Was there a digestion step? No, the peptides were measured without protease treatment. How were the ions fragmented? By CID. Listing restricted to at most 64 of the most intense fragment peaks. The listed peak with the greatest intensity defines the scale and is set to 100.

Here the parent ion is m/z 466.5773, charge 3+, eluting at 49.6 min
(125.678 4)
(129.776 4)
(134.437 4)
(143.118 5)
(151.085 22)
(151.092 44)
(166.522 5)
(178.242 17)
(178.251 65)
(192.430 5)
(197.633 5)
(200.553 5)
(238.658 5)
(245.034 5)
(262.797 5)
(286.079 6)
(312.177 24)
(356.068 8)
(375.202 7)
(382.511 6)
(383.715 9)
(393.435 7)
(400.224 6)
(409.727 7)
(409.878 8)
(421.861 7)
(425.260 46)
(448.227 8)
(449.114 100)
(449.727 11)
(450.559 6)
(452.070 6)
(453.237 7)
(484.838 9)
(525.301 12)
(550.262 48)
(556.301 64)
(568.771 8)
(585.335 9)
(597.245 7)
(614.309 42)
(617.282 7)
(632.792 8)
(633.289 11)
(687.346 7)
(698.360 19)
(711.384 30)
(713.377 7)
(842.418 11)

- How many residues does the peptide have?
  Residues: 11.

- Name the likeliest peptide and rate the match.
  1. GIKPEWMMIHR, 0.99

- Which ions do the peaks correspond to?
  y2 = 312.177, y3 = 425.260, y4 = 556.301, y5 = 687.346, y8++ = 550.262, y9++ = 614.309, y9+++ = 409.878, b5 = 525.301, b6 = 711.384, b7 = 842.418, a2 = 143.118